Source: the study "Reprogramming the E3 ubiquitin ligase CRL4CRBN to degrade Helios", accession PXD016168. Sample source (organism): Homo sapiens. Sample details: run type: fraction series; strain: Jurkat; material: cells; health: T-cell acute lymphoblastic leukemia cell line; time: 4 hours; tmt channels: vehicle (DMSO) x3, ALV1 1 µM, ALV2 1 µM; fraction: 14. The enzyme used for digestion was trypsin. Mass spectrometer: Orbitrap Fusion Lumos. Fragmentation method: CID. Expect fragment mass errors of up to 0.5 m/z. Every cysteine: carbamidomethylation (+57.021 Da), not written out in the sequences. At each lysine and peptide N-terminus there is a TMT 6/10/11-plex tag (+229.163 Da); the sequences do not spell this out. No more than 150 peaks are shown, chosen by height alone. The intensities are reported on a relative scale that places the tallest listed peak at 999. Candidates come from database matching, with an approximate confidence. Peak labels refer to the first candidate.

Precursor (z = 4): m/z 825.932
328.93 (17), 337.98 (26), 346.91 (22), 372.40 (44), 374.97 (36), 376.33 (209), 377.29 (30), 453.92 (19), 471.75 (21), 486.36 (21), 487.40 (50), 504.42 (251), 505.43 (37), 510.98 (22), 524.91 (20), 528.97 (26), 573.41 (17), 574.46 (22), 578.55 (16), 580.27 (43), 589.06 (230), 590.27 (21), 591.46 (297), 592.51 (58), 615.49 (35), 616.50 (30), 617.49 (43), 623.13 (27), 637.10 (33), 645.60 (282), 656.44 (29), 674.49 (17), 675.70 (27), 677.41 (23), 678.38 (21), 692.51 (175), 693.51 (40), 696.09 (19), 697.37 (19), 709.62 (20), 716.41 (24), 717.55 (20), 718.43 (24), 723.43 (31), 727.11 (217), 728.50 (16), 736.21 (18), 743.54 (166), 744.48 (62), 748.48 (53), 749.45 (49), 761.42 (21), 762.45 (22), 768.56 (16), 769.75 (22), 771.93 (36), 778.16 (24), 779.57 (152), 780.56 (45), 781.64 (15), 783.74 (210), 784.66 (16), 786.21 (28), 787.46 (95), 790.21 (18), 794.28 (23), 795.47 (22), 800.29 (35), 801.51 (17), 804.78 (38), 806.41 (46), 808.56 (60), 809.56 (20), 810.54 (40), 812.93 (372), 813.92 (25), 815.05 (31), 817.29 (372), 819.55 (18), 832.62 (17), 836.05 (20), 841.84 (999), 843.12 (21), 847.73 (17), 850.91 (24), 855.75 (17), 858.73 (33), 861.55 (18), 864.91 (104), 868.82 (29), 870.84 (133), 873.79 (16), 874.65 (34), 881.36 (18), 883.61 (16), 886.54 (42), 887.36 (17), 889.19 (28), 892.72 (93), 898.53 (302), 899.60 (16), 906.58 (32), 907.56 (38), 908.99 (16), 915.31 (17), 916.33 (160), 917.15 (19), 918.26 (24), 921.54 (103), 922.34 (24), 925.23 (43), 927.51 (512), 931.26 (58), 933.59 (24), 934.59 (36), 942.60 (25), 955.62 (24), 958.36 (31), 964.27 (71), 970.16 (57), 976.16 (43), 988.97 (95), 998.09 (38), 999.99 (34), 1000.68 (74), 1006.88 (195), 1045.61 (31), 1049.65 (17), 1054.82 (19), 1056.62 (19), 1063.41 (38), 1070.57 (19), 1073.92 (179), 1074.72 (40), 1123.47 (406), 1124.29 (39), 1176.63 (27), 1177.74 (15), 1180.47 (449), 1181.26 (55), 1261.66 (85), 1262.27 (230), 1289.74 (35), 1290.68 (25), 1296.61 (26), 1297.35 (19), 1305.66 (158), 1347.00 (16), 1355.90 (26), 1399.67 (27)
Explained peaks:
376.33 → y1
504.42 → y2
591.46 → y3
692.51 → y4
779.57 → y5
942.60 → y6
1006.88 → y16^2
677.41 → b4
748.48 → b5
934.59 → b7
1176.63 → b9
589.06 → b9^2
1289.74 → b10
645.60 → b10^2
1073.92 → b18^2
1123.47 → b19^2
1180.47 → b20^2
487.40 → y2-NH3
574.46 → y3-NH3
372.40 → a2
727.11 → b11^2 or y11-H2O^2
916.33 → b15^2 or y15-H2O^2
1261.66 → b21^2 or a10
377.29 → y1+i
505.43 → y2+i
592.51 → y3+i
693.51 → y4+i
780.56 → y5+i
1177.74 → b9+i
1290.68 → b10+i
Peptide: AVNYAADNQIYIAGHPAFVNYSTSQK - 0.99
PTMs: only the fixed ones
Formula: C144[13C]8H228N36[15N]2O44
Matched intensity: 36%
Bond coverage: 13 of 25
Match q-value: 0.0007
Taxon: Homo sapiens
Cleavage: one end was not made by the enzyme